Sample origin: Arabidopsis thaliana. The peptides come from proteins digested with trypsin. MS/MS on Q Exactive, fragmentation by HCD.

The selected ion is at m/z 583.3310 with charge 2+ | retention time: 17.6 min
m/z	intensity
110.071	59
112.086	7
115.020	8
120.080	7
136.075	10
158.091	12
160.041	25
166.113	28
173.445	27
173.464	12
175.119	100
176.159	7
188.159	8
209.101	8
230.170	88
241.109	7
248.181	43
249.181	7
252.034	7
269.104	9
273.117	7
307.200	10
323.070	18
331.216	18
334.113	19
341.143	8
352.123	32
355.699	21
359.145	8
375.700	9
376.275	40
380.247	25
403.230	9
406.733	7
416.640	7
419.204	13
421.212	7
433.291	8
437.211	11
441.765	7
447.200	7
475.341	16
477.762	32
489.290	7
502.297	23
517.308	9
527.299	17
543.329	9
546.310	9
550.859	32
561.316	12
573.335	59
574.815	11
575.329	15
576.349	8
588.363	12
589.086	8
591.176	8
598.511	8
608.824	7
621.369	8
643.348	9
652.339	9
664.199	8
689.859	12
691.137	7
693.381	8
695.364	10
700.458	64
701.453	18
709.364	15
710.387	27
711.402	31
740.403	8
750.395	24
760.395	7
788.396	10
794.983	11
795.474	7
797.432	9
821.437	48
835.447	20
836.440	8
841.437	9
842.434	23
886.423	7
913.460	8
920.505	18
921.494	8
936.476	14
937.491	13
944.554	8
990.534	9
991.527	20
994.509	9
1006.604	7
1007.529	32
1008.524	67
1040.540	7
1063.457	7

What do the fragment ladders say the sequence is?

Taking the precursor at m/z 583.3310 with its charge of 2+, we get a neutral mass of 1164.647 Da.

b series | from N-terminus | start H+ (1.007):
b1 331.216: +330.209 = T with the terminal +229.16
b3 546.310: +215.094 = a gap that may be N + T, or Q + S (this step gives no order)
b4 693.381: +147.071 = F
b5 750.395: +57.014 = G
b6 821.437: +71.042 = A
b7 920.505: +99.068 = V
b8 991.527: +71.022 = A
Gap between the last b ion and the whole peptide (MH+, less water): 156.12 = R

Reading, N- to C-terminus: [+229.1629]-T[215.094 Da]FGAVAR (unresolved stretches are given as masses).

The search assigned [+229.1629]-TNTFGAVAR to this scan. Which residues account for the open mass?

- NT: calculated 215.091, observed 215.094
Calculated mass 1164.645 Da; observed 1164.647 Da.

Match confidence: 99%
Fragment annotation:
ion	m/z
Imm-R-17	112.086
Imm-F	120.080
y_1-17	158.091
y_1	175.119
intact tag	230.170
b_1	331.216
b_3	546.310
precursor-17^2	574.815
b_4	693.381
b_5	750.395
b_6	821.437
y_8	835.447
b_7	920.505
b_8	991.527